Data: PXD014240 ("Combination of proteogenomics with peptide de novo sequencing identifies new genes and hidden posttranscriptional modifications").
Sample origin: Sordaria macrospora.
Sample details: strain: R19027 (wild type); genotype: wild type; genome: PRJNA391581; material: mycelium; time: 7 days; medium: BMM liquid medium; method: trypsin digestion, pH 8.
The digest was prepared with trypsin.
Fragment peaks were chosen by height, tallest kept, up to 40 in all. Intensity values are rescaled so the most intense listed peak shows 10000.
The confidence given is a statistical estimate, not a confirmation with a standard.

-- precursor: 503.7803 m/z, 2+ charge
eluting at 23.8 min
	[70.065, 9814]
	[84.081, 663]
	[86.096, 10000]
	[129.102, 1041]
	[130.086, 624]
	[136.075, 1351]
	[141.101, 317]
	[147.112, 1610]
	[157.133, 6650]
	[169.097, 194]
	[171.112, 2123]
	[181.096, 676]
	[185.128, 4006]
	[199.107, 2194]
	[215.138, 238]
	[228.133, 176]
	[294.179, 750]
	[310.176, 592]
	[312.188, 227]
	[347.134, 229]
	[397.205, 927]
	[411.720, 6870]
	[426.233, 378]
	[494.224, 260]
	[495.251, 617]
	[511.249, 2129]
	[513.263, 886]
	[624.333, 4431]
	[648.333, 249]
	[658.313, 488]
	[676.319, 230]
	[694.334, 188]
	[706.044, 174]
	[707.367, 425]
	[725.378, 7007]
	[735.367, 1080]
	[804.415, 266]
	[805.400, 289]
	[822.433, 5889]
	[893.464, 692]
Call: IAPTINSYK
How sure: 99%
Intensity explained: 96%; Bond coverage: 8 of 8; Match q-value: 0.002; Protein: Glutamine synthetase (SMACR_05987, A0A8S8ZW67); Residues: 307-315; Protein's organism: Sordaria macrospora; Precursor neutral mass: 1005.546 Da; Termini: one end was not made by the enzyme; Order not fixed by the main ion series: none
Peak assignments: {"y1": 147.11, "y2": 310.18, "y3": 397.21, "y4": 511.25, "y5": 624.33, "y6": 725.38, "y7": 822.43, "y7²⁺": 411.72, "y8": 893.46, "b2": 185.13, "y1-H2O": 129.10, "y1-NH3": 130.09, "y4-NH3": 494.22, "y6-H2O": 707.37, "y7-H2O": 804.42, "y7-NH3": 805.40, "a2": 157.13, "int AP-CO": 141.10, "int AP": 169.10, "int PT-CO": 171.11, "int PT-H2O": 181.10, "int PT": 199.11, "int TI": 215.14, "int IN": 228.13, "int PTI-H2O": 294.18, "int PTI": 312.19, "int PTIN": 426.23, "int PTINS": 513.26, "imm P": 70.07, "imm K-NH3": 84.08, "imm L/I": 86.10, "imm Y": 136.08}